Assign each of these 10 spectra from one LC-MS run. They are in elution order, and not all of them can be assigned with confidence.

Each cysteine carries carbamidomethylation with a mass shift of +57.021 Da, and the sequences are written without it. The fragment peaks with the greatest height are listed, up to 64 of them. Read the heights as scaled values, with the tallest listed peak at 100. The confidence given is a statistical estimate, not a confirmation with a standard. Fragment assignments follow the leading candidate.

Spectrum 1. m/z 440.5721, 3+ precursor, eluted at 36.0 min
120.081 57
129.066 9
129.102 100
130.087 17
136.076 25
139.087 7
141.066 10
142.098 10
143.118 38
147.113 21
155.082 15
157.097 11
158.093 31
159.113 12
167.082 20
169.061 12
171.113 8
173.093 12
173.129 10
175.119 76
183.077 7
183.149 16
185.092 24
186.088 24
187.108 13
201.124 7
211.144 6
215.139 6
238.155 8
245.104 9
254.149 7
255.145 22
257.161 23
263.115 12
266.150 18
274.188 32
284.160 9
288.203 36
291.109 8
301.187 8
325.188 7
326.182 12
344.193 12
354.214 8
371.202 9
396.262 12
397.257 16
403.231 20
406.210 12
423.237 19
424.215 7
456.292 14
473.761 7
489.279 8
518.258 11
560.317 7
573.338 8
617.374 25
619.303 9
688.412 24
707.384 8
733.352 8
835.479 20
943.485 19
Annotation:
immonium F: 120.081
y1-H2O: 129.102
y1-NH3: 130.087
y1: 147.113
a2: 173.093
b2-H2O: 183.077
y4-NH3^2+: 257.161
y8-NH3^2+: 473.761
y10^2+: 560.317
y5: 617.374
y6: 688.412
y7: 835.479
Match: EAVGQFASQVRK - fairly high

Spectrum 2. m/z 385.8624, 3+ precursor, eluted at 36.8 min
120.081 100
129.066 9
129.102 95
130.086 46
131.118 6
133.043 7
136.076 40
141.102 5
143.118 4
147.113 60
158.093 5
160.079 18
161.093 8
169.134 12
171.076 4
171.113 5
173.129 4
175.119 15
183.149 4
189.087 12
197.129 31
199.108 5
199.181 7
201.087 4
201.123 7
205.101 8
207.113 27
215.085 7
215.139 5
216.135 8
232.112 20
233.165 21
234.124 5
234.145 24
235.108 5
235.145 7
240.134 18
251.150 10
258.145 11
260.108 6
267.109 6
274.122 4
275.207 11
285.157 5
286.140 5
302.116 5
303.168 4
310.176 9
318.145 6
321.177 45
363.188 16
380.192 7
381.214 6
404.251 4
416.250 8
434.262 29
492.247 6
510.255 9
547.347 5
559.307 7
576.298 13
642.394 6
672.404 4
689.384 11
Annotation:
immonium F: 120.081
y1-H2O: 129.102
y1-NH3: 130.086
y1: 147.113
a2: 205.101
b2-H2O: 215.085
y2: 275.207
internal-LGD: 286.140
b3-H2O: 302.116
y3: 404.251
y5: 576.298
y6: 689.384
Match: MTSFLGDEKK - fairly high

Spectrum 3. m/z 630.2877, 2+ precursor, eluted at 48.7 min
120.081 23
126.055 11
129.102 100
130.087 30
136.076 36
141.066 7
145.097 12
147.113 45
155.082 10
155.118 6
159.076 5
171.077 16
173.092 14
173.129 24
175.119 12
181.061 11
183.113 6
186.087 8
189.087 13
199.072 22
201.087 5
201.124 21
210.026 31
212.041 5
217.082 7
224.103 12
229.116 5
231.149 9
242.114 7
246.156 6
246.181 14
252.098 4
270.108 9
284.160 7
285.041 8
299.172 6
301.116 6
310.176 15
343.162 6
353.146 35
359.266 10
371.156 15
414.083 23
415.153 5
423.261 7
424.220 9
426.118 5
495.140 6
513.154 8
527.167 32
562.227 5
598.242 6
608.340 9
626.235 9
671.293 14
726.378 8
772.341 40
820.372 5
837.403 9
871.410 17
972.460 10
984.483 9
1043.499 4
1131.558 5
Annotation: nothing assigned
Match: unidentified

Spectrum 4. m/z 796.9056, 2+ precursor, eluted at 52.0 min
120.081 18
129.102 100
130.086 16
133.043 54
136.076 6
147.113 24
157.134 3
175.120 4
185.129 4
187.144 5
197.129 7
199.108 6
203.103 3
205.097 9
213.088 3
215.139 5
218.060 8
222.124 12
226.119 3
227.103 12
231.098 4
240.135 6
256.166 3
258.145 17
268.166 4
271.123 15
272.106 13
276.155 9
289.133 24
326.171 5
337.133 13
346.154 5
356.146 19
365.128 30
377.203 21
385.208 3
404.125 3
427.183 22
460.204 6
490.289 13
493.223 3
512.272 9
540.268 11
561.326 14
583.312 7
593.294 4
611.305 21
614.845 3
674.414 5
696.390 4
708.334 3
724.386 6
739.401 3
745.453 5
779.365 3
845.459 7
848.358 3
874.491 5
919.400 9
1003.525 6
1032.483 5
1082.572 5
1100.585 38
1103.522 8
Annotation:
immonium F: 120.081
y1-H2O: 129.102
y1-NH3: 130.086
immonium C(cam): 133.043
y1: 147.113
b2: 205.097
internal-ALA: 256.166
y2-H2O: 258.145
y2: 276.155
a3: 337.133
internal-GCK: 346.154
internal-PEE: 356.146
b3: 365.128
y3: 377.203
internal-EALA: 385.208
internal-PEEA: 427.183
b8^2+: 460.204
y4: 490.289
b4: 493.223
internal-PEEAL: 540.268
y5: 561.326
internal-PEEALA: 611.305
y11^2+: 614.845
y6: 674.414
y7: 745.453
b7: 848.358
y8: 874.491
b8: 919.400
y9: 1003.525
b9: 1032.483
y10-H2O: 1082.572
y10: 1100.585
b10: 1103.522
Match: FGCKPEEALALTEK - high

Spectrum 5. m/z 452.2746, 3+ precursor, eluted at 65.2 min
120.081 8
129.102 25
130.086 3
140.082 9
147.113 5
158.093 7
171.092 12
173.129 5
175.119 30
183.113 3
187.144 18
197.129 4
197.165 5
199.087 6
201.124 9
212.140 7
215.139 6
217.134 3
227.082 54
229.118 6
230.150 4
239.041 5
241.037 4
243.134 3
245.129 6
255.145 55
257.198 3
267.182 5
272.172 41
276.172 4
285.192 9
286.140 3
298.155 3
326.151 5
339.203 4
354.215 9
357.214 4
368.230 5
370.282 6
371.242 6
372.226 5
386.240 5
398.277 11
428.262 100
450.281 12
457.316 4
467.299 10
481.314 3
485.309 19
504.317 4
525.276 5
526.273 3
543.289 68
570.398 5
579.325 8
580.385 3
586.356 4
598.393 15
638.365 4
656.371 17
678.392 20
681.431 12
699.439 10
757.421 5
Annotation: nothing assigned
Match: not identified

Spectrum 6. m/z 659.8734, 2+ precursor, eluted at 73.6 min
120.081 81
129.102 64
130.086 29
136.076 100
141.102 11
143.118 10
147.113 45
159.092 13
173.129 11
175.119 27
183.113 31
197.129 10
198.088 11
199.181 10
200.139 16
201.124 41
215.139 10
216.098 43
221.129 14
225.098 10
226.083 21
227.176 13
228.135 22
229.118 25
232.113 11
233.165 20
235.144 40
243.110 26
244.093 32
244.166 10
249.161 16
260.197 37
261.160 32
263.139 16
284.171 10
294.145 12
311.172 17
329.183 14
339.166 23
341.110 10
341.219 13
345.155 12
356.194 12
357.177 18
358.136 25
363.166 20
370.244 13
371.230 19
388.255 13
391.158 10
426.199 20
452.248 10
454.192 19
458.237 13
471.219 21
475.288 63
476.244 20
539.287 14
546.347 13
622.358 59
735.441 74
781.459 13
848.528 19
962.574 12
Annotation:
immonium F: 120.081
y1-H2O: 129.102
y1-NH3: 130.086
y1: 147.113
internal-SQ-H2O: 198.088
internal-IL-CO: 199.181
internal-NI-CO: 200.139
a2: 201.124
internal-SQ: 216.098
internal-IL: 227.176
internal-NI: 228.135
b2: 229.118
internal-LF-CO: 233.165
internal-QN: 243.110
internal-DQ: 244.093
y2: 260.197
internal-LF: 261.160
a3: 329.183
b3-H2O: 339.166
internal-NIL: 341.219
internal-FSQ-H2O: 345.155
internal-QNI: 356.194
b3: 357.177
internal-DQN: 358.136
internal-FSQ: 363.166
y3-H2O: 370.244
y3-NH3: 371.230
y3: 388.255
b4-NH3: 454.192
b4: 471.219
y4: 475.288
y5: 622.358
y6: 735.441
y7: 848.528
y8: 962.574
Match: LDQNILFSQIK - high

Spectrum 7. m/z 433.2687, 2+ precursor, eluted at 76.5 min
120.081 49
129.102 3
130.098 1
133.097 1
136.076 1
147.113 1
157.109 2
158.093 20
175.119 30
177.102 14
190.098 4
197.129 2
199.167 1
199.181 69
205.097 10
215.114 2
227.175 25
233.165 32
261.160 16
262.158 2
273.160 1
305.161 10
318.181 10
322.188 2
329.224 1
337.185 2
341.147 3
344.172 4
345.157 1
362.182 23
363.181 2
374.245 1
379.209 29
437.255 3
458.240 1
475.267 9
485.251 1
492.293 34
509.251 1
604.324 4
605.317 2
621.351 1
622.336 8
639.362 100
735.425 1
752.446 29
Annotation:
immonium F: 120.081
y1-H2O: 157.109
y1-NH3: 158.093
y1: 175.119
internal-GF-CO: 177.102
a2: 199.181
internal-GF: 205.097
b2: 227.175
internal-LF-CO: 233.165
internal-LF: 261.160
y2-NH3: 305.161
internal-FIG: 318.181
y2: 322.188
y3-NH3: 362.182
b3: 374.245
y3: 379.209
y4-NH3: 475.267
y4: 492.293
y5-NH3: 622.336
y5: 639.362
y6-NH3: 735.425
y6: 752.446
Match: ILFIGFR - high

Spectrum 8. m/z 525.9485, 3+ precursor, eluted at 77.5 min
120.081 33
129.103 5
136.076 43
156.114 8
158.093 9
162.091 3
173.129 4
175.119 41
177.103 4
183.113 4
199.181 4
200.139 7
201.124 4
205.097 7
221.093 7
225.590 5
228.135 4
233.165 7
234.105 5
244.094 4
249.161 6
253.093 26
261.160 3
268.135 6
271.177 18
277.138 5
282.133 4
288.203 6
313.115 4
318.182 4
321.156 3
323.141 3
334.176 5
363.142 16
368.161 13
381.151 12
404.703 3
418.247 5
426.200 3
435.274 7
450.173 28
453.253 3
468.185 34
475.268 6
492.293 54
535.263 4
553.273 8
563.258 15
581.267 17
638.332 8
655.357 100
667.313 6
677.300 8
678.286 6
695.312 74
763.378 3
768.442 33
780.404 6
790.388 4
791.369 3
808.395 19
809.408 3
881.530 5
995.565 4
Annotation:
immonium F: 120.081
immonium Y: 136.076
y1-NH3: 158.093
internal-SI-CO: 173.129
y1: 175.119
internal-GF-CO: 177.103
internal-SI-H2O: 183.113
internal-IN-CO: 200.139
internal-SI: 201.124
internal-GF: 205.097
internal-YG: 221.093
b4-H2O^2+: 225.590
internal-IN: 228.135
internal-FL-CO: 233.165
internal-DQ: 244.094
b2: 253.093
internal-FL: 261.160
y2-NH3: 271.177
b5-H2O^2+: 282.133
y2: 288.203
internal-GFL: 318.182
internal-LYG: 334.176
b3-H2O: 363.142
internal-YGF: 368.161
b3: 381.151
b7^2+: 404.703
y3-NH3: 418.247
y3: 435.274
b4-H2O: 450.173
b4: 468.185
y4-NH3: 475.268
y4: 492.293
a5: 553.273
b5-H2O: 563.258
b5: 581.267
y5-NH3: 638.332
y5: 655.357
a6: 667.313
b6-H2O: 677.300
b6-NH3: 678.286
b6: 695.312
y6: 768.442
a7: 780.404
b7-H2O: 790.388
b7-NH3: 791.369
b7: 808.395
y7: 881.530
y8: 995.565
Match: HDQSINILYGFLR - high

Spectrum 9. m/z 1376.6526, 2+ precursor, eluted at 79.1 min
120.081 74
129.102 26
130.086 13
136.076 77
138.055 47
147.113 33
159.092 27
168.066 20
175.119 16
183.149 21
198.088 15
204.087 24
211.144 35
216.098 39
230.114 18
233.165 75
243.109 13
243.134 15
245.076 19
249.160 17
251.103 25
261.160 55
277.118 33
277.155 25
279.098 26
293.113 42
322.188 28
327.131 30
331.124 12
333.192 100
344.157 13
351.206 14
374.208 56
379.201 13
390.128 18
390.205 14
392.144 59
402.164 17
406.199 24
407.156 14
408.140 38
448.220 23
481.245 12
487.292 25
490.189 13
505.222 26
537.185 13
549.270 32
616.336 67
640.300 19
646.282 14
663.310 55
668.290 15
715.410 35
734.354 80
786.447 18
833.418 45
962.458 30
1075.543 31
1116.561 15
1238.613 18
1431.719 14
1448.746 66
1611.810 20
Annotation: nothing assigned
Match: unknown

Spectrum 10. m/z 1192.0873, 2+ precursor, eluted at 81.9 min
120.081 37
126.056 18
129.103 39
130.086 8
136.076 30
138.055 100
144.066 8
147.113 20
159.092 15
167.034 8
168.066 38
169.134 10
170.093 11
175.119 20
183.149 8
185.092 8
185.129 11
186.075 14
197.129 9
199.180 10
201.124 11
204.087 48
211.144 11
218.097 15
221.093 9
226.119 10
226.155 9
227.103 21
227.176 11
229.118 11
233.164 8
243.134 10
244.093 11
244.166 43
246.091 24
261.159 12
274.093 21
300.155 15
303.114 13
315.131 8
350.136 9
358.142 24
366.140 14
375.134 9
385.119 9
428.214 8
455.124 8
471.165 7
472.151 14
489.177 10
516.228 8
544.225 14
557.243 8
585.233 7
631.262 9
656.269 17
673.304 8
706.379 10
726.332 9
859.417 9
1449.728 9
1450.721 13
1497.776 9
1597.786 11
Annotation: nothing assigned
Match: not identified

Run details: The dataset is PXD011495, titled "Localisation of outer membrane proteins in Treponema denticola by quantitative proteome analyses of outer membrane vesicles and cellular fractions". Sample species: Treponema denticola ATCC 35405. The sample: strain: ATCC 35405. The digesting enzyme was trypsin. Mass spectrometer Q Exactive, fragmentation HCD.